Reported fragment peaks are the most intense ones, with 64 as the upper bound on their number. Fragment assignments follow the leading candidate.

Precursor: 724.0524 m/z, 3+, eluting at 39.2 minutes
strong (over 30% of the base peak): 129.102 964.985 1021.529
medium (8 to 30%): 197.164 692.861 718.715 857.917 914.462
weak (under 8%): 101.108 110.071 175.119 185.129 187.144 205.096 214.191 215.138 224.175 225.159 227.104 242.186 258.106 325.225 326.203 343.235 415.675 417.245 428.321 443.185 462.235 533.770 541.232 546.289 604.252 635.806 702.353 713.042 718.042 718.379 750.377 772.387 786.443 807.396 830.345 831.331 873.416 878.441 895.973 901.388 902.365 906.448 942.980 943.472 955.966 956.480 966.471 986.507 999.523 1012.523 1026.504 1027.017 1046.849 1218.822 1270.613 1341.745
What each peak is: y1 at 175.119, y3 at 417.245, y4 at 546.289, y6 at 772.387, y8 at 986.507, y11++ at 692.861, y12++ at 750.377, y13++ at 807.396, y14++ at 857.917, y15++ at 914.462, y16++ at 964.985, y17++ at 1021.529, b2 at 242.186, b3 at 343.235, b7 at 786.443, y16-NH3++ at 956.480, y17-H2O++ at 1012.523, b2-H2O at 224.175, b2-NH3 at 225.159, b3-H2O at 325.225, b3-NH3 at 326.203, a1 at 101.108, a2 at 214.191, precursor-H2O+++ at 718.042, precursor-NH3+++ at 718.379, int(IT-CO) at 187.144, int(IT) at 215.138, int(PE) at 227.104, precursor-NH3+++ iso1 at 718.715
Candidate: KITITNDQNRLTPEEIER 99%
PTMs: none | Molecular formula: C91H156N28O33 | Mass error: -1.7 ppm | Backbone bonds with an ion: 12 of 17 | Protein match: Endoplasmic reticulum chaperone BiP (HSPA5, P11021) | Residues: 523-540 | Measured neutral mass: 2169.135 Da

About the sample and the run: The analysed material came from Homo sapiens. Fragmentation technique: HCD.